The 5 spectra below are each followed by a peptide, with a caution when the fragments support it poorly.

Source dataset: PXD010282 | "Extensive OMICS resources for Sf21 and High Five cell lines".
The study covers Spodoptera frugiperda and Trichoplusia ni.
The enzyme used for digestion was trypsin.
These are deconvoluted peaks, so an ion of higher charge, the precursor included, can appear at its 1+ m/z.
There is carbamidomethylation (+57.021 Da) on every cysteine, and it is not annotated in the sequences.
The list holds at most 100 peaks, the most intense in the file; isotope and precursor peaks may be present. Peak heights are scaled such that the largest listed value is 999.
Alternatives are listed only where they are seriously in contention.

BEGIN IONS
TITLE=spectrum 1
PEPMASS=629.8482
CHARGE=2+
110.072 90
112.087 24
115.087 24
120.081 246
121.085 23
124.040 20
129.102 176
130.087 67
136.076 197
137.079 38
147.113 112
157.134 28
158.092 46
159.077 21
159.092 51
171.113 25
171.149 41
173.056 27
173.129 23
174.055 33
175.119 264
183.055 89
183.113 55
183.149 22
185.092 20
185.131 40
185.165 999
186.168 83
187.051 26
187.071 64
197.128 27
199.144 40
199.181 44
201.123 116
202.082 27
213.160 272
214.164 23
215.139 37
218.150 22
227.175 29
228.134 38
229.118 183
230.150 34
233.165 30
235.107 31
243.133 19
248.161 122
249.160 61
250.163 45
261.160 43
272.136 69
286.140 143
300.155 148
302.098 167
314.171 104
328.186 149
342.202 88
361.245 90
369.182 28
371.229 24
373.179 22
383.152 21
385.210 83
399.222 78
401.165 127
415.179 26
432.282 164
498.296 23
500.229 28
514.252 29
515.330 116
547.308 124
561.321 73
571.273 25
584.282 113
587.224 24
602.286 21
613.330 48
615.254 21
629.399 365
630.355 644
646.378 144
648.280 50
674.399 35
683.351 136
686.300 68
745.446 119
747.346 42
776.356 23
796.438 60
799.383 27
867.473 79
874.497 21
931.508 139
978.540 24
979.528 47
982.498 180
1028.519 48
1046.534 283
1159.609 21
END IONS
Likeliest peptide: VLN[Deamidated]GEVVDALTK
How sure: 0.99
Other possibilities: none
Mods: deamidation on N3
Theoretical neutral mass: 1257.6816 Da
Fragment assignments: 185.165 a2+; 1046.534 y10+; 213.160 b2+; 129.102 y1-H2O+; 302.098 internal-N[Deamidated]GE; 432.282 y4+; 328.186 b3+; 300.155 internal-DAL; 646.378 y6+; 286.140 internal-LN[Deamidated]G; 931.508 y9+; 401.165 internal-N[Deamidated]GEV; 547.308 y5+; 248.161 y2+; 745.446 y7+; 147.113 y1+; 314.171 internal-VVD; 361.245 y3+; 186.168 a2+ isotope; 385.210 b4+; 399.222 internal-VDAL; 130.087 y1-NH3+; 1028.519 y10-H2O+; 230.150 y2-H2O+; 514.252 b5+; 415.179 internal-LN[Deamidated]GE; 214.164 b2+ isotope

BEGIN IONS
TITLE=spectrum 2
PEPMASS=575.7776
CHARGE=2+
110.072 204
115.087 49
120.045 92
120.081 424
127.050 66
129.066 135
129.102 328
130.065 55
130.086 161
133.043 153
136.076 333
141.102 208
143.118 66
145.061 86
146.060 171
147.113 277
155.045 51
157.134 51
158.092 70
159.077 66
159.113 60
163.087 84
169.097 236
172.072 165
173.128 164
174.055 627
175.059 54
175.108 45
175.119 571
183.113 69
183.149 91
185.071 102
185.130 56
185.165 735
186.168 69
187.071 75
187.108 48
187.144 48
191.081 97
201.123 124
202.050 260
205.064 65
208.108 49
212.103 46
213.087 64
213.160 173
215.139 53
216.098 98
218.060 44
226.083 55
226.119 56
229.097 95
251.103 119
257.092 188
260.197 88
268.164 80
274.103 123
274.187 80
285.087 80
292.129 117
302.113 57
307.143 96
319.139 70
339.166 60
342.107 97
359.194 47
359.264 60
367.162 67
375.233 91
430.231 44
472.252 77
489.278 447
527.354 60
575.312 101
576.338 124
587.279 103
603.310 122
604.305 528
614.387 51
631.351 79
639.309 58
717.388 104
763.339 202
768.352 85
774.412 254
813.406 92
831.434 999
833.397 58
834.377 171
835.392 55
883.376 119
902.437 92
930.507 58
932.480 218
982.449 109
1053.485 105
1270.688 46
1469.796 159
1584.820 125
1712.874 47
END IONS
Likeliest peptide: PAVDEETFSR
How sure: 0.75
Other possibilities: anything else (0.25)
Fragment assignments: 175.119 y1+; 120.081 immonium F; 169.097 b2+; 141.102 a2+; 883.376 y7+; 982.449 y8+; 1053.485 y9+; 768.352 y6+; 268.164 b3+; 158.092 y1-NH3+; 639.309 y5+

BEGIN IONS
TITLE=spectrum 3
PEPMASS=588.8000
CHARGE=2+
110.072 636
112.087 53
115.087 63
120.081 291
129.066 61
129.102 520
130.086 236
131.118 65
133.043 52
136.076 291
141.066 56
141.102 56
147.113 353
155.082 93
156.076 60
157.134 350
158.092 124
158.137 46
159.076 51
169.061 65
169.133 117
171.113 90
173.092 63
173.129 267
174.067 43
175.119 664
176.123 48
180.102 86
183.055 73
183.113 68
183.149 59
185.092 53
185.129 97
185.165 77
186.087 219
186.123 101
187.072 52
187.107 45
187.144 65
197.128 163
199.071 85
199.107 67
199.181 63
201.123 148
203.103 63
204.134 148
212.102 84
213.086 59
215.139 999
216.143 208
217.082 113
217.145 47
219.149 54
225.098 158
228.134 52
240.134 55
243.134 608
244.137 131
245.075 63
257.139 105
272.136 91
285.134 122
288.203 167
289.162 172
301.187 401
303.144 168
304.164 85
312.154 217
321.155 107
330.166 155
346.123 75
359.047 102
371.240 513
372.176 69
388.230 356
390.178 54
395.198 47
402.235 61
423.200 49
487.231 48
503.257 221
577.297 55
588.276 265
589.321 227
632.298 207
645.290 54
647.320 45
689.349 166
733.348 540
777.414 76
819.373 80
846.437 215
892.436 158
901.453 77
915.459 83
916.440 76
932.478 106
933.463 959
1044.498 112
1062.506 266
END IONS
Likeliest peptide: IESLTEDVNR as its M+1 isotope
How sure: 0.99
Other possibilities: none
Mods: none
Theoretical neutral mass: 1174.5830 Da
Fragment assignments: 215.139 a2+; 933.463 y8+; 175.119 y1+; 243.134 b2+; 733.348 y6+; 388.230 y3+; 1062.506 y9+; 503.257 y4+; 312.154 b3-H2O+; 846.437 y7+; 216.143 a2+ isotope; 632.298 y5+; 289.162 y2+; 330.166 b3+; 244.137 b2+ isotope; 158.092 y1-NH3+; 1044.498 y9-H2O+; 272.136 y2-NH3+; 915.459 y8-H2O+; 916.440 y8-NH3+; 346.123 internal-TED; 112.087 immonium R-NH3; 176.123 y1+ isotope; 217.145 a2+ 2nd isotope

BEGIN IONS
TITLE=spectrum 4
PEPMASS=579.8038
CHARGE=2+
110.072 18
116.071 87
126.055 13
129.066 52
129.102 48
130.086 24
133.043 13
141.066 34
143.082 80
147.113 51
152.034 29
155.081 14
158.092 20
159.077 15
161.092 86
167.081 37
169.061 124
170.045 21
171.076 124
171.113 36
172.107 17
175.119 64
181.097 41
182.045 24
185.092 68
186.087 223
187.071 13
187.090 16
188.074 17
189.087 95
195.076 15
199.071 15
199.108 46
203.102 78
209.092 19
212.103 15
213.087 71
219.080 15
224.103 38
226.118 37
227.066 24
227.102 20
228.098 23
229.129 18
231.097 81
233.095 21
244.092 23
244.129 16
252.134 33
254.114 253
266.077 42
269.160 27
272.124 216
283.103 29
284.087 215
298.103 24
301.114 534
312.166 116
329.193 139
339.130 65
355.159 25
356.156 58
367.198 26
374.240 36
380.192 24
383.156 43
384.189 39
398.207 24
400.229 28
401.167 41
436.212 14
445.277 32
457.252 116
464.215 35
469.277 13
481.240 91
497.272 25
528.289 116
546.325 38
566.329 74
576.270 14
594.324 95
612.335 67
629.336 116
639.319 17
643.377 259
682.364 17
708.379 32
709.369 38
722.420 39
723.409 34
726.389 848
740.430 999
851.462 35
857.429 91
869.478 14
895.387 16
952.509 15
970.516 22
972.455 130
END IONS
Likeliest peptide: STTEPPTANIK
How sure: 0.99
Other possibilities: none
Mods: none
Theoretical neutral mass: 1157.5928 Da
Fragment assignments: 740.430 y7+; 643.377 y6+; 272.124 b3-H2O+; 171.076 b2-H2O+; 189.087 b2+; 594.324 internal-PPTANI; 481.240 internal-PPTAN; 161.092 a2+; 147.113 y1+; 129.102 y1-H2O+; 401.167 b4-H2O+; 384.189 internal-PTAN; 722.420 y7-H2O+; 546.325 y5+; 374.240 y3+; 851.462 y8-H2O+; 723.409 y7-NH3+; 445.277 y4+; 367.198 internal-PPTA; 497.272 internal-PTANI; 130.086 y1-NH3+; 970.516 y9+; 952.509 y9-H2O+; 869.478 y8+

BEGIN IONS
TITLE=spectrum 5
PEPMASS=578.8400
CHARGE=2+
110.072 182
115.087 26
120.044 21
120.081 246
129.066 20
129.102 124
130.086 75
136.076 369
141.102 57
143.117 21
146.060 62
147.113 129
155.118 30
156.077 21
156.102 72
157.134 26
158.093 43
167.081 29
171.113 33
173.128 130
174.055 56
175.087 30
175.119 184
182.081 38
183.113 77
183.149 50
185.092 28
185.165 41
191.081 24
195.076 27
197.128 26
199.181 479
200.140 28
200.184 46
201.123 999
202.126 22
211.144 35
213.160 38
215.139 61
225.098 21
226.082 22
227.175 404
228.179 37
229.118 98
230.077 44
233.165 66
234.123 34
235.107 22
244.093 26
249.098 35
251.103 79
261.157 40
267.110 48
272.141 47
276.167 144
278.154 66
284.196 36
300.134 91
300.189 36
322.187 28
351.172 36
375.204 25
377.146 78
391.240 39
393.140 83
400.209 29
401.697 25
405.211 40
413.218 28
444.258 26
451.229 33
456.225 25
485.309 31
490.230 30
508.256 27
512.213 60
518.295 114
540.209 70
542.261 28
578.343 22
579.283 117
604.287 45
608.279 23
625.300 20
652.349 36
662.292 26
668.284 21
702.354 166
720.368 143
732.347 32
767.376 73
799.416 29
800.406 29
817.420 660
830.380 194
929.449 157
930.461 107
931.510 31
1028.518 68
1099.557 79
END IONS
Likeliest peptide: LLLPW[Oxidation]LETR
How sure: 0.75
Other possibilities: anything else (0.25)
Fragment assignments: 817.420 y6+; 199.181 a2+; 227.175 b2+; 175.119 y1+; 702.354 y5-H2O+; 276.167 y2+; 720.368 y5+; 518.295 y4+; 200.184 a2+ isotope; 158.093 y1-NH3+; 405.211 y3+; 228.179 b2+ isotope; 400.209 y6-H2O++; 799.416 y6-H2O+; 413.218 internal-LPW[Oxidation]; 542.261 internal-PW[Oxidation]LE